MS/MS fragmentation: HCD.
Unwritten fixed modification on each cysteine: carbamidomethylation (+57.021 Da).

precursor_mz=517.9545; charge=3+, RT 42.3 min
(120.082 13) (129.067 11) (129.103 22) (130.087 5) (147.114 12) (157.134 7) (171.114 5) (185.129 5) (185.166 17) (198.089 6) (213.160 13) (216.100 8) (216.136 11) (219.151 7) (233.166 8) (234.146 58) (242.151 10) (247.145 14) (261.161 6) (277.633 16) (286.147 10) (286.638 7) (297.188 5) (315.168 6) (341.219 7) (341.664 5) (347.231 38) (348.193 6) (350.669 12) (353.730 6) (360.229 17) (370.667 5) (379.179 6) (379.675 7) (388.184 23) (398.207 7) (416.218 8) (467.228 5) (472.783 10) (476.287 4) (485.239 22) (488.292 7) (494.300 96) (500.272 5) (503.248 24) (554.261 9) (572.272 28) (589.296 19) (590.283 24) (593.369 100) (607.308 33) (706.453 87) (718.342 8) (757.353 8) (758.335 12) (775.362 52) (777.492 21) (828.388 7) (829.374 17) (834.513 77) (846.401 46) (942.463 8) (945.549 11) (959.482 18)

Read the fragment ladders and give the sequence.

The precursor sits at m/z 517.9545 with charge 3+, so the neutral mass is 1550.842 Da.

y series, reading in from the C-terminus, initial value water plus a proton (19.018):
y1 147.114: +128.096 = K
y2 234.146: +87.032 = S
y3 347.231: +113.085 = L/I
y4 494.300: +147.069 = F
y5 593.369: +99.069 = V
y6 706.453: +113.084 = L/I
y7 777.492: +71.039 = A
y8 834.513: +57.021 = G
Final y -> MH+: 717.34 = an unresolved gap

b-ion series, N-terminus onward, starting at 1.007 (a proton):
b ion 315.168: +314.161 = a mass that would fit K + W
b ion 416.218: +101.050 = T
b ion 503.248: +87.030 = S
b ion 590.283: +87.035 = S
b ion 718.342: +128.059 = Q
b ion 775.362: +57.020 = G
b ion 846.401: +71.039 = A
b ion 959.482: +113.081 = L/I

These singly charged ions give only part of the sequence: <gap 314.161>TSSQGALVFLSK. Mass does not tell L from I, so L stands for either.

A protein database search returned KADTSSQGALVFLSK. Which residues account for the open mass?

- KAD: calculated 314.159, observed 314.161
Calculated mass 1550.830 Da; observed 1550.842 Da.

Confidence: 99%
Annotated peaks: [(593.369, "y5"), (494.300, "y4"), (706.453, "y6"), (834.513, "y8"), (234.146, "y2"), (775.362, "b8"), (846.401, "b9"), (347.231, "y3"), (572.272, "b6-18"), (503.248, "b5"), (590.283, "b6"), (388.184, "b8^2+"), (129.103, "y1-18"), (485.239, "b5-18"), (777.492, "y7"), (959.482, "b10"), (829.374, "b9-17"), (185.166, "int(LV-28)"), (360.229, "int(LVF)"), (247.145, "int(VF)"), (213.160, "int(LV)"), (120.082, "F immonium"), (147.114, "y1"), (758.335, "b8-17"), (350.669, "b7-18^2+"), (129.067, "int(GA)"), (945.549, "y9-17"), (216.136, "y2-18"), (472.783, "y9-18^2+"), (242.151, "int(GAL)"), (416.218, "b4"), (718.342, "b7"), (216.100, "int(SQ)"), (942.463, "b10-17"), (233.166, "int(FL-28)"), (757.353, "b8-18"), (379.675, "b8-17^2+"), (828.388, "b9-18"), (398.207, "b4-18"), (157.134, "int(AL-28)"), (219.151, "int(VF-28)"), (286.638, "b6-18^2+"), (341.219, "int(GALV)"), (315.168, "b3"), (198.089, "int(SQ-18)"), (353.730, "y6^2+"), (379.179, "b8-18^2+"), (261.161, "int(FL)"), (348.193, "int(FLS)"), (130.087, "y1-17"), (185.129, "int(AL)"), (297.188, "y5^2+"), (476.287, "y4-18")]